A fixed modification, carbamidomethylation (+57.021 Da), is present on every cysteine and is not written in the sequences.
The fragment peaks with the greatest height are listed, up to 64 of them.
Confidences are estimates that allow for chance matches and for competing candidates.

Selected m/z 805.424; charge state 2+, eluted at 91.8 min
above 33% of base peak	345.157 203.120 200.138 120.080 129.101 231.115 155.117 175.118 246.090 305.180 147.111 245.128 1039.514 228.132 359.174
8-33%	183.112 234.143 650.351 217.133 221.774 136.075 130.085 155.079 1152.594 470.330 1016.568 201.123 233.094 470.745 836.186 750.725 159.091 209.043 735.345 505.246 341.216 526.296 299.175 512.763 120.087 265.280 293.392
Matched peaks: 147.111 [y1 +K] | 234.143 [y2 +S] | 305.180 [y3 +A] | 650.351 [y6 +TMI] | 1039.514 [y9 +NFQ] | 1152.594 [y10 +L] | 231.115 [b2 +VM] | 345.157 [b3 +N] | 129.101 [y1-H2O] | 130.085 [y1-NH3] | 203.120 [a2] | 341.216 [int. NLL] | 359.174 [int. MNL] | 120.080 [immonium F]
Interpretation: VMNLLNFQTMIASK
Probability correct: 0.99
Next best: none found
PTMs: none | Chemical formula: C71H120N18O20S2 | Share of listed intensity explained: 48% | Bond coverage: 8 of 13 | Protein: Nicotinate phosphoribosyltransferase (pncB, A0A0K2GH92) | Species: Nitrospira moscoviensis | Measured neutral mass: 1608.833 Da

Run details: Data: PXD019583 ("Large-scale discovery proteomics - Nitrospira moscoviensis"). The sample was prepared from Nitrospira moscoviensis. Protein digestion was performed with trypsin. What were the spectra measured on? Q Exactive.